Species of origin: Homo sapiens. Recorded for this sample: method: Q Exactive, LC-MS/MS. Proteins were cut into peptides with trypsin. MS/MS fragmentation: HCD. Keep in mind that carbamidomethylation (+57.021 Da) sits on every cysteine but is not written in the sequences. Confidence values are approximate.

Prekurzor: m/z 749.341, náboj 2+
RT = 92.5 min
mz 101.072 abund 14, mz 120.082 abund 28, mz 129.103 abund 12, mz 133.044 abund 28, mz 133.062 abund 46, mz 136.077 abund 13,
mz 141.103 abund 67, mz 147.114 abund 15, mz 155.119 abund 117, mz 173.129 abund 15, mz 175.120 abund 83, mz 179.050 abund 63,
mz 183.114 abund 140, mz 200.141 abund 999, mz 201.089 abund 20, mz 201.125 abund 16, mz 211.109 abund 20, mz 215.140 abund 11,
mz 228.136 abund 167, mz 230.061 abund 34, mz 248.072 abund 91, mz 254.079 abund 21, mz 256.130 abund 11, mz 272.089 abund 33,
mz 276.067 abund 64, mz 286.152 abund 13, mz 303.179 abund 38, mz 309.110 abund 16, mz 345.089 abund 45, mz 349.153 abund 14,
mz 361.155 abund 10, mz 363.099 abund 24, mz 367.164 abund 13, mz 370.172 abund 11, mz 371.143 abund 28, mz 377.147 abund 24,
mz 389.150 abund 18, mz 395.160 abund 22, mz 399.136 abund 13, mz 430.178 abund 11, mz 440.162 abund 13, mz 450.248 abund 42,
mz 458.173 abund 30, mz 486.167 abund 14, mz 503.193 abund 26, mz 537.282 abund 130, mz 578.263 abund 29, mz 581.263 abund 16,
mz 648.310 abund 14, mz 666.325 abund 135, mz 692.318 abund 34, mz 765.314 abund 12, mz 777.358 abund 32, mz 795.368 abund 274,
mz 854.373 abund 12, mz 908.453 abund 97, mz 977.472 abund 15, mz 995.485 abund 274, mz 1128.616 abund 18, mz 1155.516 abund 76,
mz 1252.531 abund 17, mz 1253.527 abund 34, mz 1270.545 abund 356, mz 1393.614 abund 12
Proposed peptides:
1. NIN[+0.9840]CSIEESFQR: 0.99
Mods: deamidation on N3
Chemical formula: C61H96N18O24S
Calculated monoisotopic mass: 1496.6566 Da
Cleavages seen: 11 of 11
From protein: Hydroxymethylglutaryl-CoA lyase, mitochondrial (HMGCL, P35914)
Organism: Homo sapiens
Order taken from the database: none
Peak labels:
* 200.141 = a2
* 1270.545 = y10
* 995.485 = y8
* 795.368 = y6
* 228.136 = b2
* 183.114 = int(SI-H2O)
* 666.325 = y5
* 537.282 = y4
* 908.453 = y7
* 248.072 = int(CS)
* 175.120 = y1
* 1155.516 = y9
* 276.067 = int(N[+0.9840]C)
* 345.089 = int(N[+0.9840]CS-H2O)
* 450.248 = y3
* 303.179 = y2
* 1253.527 = y10-NH3
* 692.318 = y11 2+
* 230.061 = int(CS-H2O)
* 777.358 = y6-H2O
* 578.263 = y9 2+
* 120.082 = imm F
* 133.044 = imm C(cam)
* 503.193 = b4
* 363.099 = int(N[+0.9840]CS)
* 211.109 = b2-NH3
* 389.150 = int(IN[+0.9840]C)
* 1252.531 = y10-H2O
* 201.125 = int(SI)
* 977.472 = y8-H2O
* 173.129 = int(SI-CO)
* 486.167 = b4-NH3
* 648.310 = y5-H2O
* 101.072 = imm Q
* 286.152 = y2-NH3
* 361.155 = int(CSI)